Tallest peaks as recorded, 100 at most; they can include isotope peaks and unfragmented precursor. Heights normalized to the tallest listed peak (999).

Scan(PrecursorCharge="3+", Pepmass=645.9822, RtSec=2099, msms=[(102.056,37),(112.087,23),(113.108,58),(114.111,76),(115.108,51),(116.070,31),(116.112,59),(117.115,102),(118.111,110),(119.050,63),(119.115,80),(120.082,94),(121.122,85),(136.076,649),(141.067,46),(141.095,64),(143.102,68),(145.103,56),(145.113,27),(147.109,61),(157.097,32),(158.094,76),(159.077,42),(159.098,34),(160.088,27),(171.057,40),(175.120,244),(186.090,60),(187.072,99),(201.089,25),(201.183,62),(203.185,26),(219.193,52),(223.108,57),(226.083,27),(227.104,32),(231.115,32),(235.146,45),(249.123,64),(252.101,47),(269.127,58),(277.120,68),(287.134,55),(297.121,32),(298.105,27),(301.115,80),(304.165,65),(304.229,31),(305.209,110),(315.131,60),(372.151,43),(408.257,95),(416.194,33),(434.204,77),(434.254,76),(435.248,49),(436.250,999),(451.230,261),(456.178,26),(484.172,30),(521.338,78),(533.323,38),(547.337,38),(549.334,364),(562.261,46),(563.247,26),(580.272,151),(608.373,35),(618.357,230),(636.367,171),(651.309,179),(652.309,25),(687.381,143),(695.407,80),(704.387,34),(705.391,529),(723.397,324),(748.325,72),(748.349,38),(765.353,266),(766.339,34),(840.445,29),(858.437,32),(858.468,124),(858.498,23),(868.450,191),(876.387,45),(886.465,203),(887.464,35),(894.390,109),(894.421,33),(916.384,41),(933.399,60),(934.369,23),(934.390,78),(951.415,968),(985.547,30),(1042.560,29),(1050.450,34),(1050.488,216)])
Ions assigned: immonium E at 102.056, immonium R-NH3 at 112.087, reporter at 113.108, reporter at 114.111, reporter at 115.108, reporter at 116.112, reporter at 117.115, reporter at 118.111, reporter at 119.115, reporter at 121.122, immonium Y at 136.076, VG internal at 157.097, y(1)-NH3 at 158.094, GE-CO internal at 159.077, y(1) at 175.120, GE internal at 187.072, AE internal at 201.089, EF-CO internal at 249.123, EF internal at 277.120, y(2)-NH3 at 287.134, ENA-H2O internal at 297.121, GEN internal at 301.115, y(2) at 304.165, ENA internal at 315.131, GENA internal at 372.151, a(1) at 408.257, y(3)-NH3 at 434.204, b(1) at 436.250, y(3) at 451.230, a(2) at 521.338, b(2) at 549.334, y(4)-H2O at 562.261, y(4)-NH3 at 563.247, y(4) at 580.272, a(3) at 608.373, b(3)-H2O at 618.357, b(3) at 636.367, y(5) at 651.309, y(5) M+1 at 652.309, a(4) at 695.407, b(4)-H2O at 705.391, b(4) at 723.397, y(6)-NH3 at 748.325, y(6) at 765.353, a(5) at 858.468, b(5)-H2O at 868.450, y(7)-H2O at 876.387, b(5) at 886.465, b(5) M+1 at 887.464, y(7) at 894.390, y(8)-H2O at 933.399, y(8)-NH3 at 934.390, y(8) at 951.415, b(6) at 985.547, b(7) at 1042.560, y(9) at 1050.488
Proposed peptides:
1) (itraq8)-MISSYVGENAEFER (prob. 99%)
Modifications: an iTRAQ 8-plex tag on the N-terminus
Formula: C77[13C]7H130N21[15N]O28S
Error: -5.3 ppm
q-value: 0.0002

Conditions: The sample was sourced from Mus musculus. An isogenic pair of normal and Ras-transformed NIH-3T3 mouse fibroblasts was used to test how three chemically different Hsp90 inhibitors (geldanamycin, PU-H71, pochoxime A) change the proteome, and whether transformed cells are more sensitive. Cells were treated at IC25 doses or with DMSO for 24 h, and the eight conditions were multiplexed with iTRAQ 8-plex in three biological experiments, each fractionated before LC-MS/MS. Sample conditions: material: cultured fibroblast cells; time: 24 h treatment; medium: DMEM with 10% fetal bovine serum; mixed in run: normal NIH-3T3 and Ras-transformed NIH-3T3 cells treated with vehicle (DMSO), geldanamycin, PU-H71 or pochoxime A. The digestion used trypsin. The peptides were measured on TripleTOF 5600.